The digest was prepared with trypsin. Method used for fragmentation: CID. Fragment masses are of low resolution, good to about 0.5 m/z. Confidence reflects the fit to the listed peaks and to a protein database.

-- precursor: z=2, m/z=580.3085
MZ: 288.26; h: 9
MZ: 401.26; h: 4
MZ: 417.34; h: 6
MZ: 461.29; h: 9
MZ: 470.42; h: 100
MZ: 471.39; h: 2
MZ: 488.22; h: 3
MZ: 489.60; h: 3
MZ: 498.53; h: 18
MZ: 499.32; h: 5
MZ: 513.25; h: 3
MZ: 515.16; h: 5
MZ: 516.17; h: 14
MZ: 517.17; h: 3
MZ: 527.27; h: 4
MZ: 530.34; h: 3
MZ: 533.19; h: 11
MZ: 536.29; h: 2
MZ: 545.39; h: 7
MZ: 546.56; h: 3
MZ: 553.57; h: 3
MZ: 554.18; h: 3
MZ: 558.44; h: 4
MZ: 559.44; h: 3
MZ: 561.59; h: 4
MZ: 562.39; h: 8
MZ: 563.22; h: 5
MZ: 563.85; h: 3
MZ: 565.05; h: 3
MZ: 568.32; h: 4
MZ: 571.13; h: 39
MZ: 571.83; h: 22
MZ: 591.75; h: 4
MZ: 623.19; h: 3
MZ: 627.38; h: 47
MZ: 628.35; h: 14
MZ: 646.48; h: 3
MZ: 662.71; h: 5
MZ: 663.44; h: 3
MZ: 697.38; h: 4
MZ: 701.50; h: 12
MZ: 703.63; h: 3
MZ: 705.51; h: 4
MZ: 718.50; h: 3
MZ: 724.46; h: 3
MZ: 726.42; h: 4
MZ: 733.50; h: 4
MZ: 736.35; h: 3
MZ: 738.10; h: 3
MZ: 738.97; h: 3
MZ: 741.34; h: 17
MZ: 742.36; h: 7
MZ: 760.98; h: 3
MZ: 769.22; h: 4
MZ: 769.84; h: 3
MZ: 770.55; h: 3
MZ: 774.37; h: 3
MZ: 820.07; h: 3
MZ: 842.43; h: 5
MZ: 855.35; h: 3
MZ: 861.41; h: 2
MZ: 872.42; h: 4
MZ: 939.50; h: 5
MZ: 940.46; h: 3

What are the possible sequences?
1) YGPTNPLELR | 0.99

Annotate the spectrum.
ion	m/z
y2	288.26
y3	417.34
y4	530.34
y5	627.38
y6	741.34
y7	842.43
y8	939.50
y8^2	470.42
b5	533.19
b8	872.42
y4-NH3	513.25
y8-H2O^2	461.29
b5-H2O	515.16
b5-NH3	516.17
b7-NH3	726.42
b8-NH3	855.35
p-H2O^2	571.13
b5-NH3 13C	517.17
y5 13C	628.35
y6 13C	742.36
y8 13C	940.46